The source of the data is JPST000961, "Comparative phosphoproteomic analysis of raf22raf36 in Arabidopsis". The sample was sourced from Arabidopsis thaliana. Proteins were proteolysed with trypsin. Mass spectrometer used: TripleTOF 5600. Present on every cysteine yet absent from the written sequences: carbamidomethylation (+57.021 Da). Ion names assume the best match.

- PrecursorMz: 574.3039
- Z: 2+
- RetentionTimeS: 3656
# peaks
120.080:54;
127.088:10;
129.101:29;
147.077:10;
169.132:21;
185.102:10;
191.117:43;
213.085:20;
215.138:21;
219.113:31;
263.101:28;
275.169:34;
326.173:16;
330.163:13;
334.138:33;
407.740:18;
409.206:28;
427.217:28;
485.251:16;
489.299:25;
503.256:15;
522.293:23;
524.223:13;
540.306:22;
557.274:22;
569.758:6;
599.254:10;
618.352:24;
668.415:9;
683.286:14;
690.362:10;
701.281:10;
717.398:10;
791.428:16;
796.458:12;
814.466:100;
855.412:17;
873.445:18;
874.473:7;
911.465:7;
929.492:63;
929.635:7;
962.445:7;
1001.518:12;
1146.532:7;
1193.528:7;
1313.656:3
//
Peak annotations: 814.466: y7+ | 929.492: y8+ | 120.080: imm(F) | 191.117: a2+ | 275.169: y2+ | 334.138: b3+ | 219.113: b2+ | 427.217: internal PVET | 263.101: internal FD | 489.299: y4+ | 618.352: y5+ | 540.306: internal PVETI | 215.138: internal TI | 213.085: internal DP | 407.740: y7++ | 873.445: b8+ | 855.412: b8-H2O+ | 326.173: internal PVE | 330.163: internal VET | 796.458: y7-H2O+ | 1001.518: b9+ | 147.077: y1+
Candidates, best first:
1. AFDPVETIKQ (prob. 99%)
Formula: C52H82N12O17
Matched intensity: 67%
Cleavages seen: 6 of 9
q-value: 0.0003
Neutral mass: 1146.593 Da
Termini: one end was not made by the enzyme
Order not fixed by the main ion series: A1-F2, P4-V5, T7-I8